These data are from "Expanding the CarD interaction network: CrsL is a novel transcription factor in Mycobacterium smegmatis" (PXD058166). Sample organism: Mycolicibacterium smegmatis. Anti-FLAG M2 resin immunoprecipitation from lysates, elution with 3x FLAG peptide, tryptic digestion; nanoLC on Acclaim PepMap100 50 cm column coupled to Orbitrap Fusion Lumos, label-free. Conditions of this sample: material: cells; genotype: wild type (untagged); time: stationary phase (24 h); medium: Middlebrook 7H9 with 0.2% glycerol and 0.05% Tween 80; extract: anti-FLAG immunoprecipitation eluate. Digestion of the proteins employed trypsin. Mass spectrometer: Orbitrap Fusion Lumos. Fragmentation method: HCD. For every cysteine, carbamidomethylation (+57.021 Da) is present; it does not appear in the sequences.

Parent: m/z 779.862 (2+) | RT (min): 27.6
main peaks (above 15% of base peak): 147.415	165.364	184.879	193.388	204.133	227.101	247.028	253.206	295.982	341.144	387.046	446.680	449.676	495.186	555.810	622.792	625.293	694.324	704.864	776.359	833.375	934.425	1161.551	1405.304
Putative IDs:
#1 GNPENITGPDSLCGK (very likely, 90%)
PTMs: only the fixed ones | Chemical formula: C63H103N19O25S | Theoretical neutral mass: 1557.7093 Da | Intensity explained: 59% | Cleavages seen: 6 of 14 | Source protein: Glutamine ABC transporter, glutamine-binding periplasmic protein (MSMEI_6417, I7FV77) | Measured neutral mass: 1557.709 Da
Assigned peaks: 204.133: y(2) | 227.101: internal-PE | 341.144: internal-NPE | 495.186: b(5)-NH3 | 625.293: b(6) | 694.324: y(13)²⁺ | 776.359: y(7) | 833.375: y(8) | 934.425: y(9) | 1161.551: y(11)